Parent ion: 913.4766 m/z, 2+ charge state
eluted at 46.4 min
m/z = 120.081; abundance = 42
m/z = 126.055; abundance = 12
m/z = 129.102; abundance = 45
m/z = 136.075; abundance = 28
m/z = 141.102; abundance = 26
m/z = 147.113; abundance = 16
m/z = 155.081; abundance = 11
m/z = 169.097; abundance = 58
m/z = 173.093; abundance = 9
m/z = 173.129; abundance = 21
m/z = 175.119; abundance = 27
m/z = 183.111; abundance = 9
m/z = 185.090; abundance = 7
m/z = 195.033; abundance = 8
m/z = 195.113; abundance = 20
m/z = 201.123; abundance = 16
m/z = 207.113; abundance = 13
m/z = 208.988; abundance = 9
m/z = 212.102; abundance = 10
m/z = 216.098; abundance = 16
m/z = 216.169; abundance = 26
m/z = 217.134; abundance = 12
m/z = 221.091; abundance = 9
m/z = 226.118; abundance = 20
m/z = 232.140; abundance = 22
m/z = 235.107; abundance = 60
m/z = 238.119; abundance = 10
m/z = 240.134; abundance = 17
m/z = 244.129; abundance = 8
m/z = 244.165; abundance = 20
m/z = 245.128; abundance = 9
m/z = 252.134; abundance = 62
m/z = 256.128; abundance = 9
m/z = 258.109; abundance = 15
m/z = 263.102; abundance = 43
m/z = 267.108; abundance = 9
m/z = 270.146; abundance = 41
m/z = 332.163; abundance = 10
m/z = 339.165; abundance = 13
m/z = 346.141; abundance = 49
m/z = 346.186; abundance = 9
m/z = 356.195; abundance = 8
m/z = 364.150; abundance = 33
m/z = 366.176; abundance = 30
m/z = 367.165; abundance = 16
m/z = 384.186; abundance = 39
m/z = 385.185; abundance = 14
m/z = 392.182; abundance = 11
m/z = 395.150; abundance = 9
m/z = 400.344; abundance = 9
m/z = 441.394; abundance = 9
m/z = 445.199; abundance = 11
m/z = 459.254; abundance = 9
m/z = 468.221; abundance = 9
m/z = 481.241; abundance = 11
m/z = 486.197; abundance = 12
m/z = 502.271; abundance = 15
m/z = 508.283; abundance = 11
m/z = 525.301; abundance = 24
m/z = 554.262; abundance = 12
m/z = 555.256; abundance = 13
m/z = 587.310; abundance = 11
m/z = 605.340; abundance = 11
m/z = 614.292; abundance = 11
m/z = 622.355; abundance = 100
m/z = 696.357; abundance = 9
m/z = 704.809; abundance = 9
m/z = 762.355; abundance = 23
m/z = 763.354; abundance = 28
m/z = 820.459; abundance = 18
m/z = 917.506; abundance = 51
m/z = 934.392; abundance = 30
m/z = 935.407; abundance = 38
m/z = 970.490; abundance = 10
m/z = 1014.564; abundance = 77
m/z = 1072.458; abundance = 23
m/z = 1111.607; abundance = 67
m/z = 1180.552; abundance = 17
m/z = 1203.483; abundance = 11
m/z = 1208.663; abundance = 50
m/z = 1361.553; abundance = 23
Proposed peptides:
1) SFPATNPPPPPTPPPSPK (confidence 0.99)
PTMs: none; Formula: C86H128N20O24; Monoisotopic mass: 1824.9410 Da; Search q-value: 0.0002; Measured neutral mass: 1824.939 Da; Stretches of unproven order: S1-F2, A4-N6, P11-T12, P14-S16
Identified fragments: y1+ +K = 147.11, y2+ +P = 244.17, y5+ +PPS = 525.30, y6+ +P = 622.36, y8+ +PT = 820.46, y9+ +P = 917.51, y9++ = 459.25, y10+ +P = 1014.56, y11+ +P = 1111.61, y12+ +P = 1208.66, b2+ +SF = 235.11, b3+ +P = 332.16, y1-H2O+ = 129.10, b4-H2O+ = 385.19, a2+ = 207.11, internal PAT-H2O = 252.13, internal PAT = 270.15, internal PATN = 384.19, internal PATNP = 481.24, immonium F = 120.08

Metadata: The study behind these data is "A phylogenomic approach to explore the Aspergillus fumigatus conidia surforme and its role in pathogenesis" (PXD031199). Sample conditions: material: conidial surface peptides (trypsin shaving); medium: potato dextrose agar. Protease used: trypsin. Run on Q Exactive HF.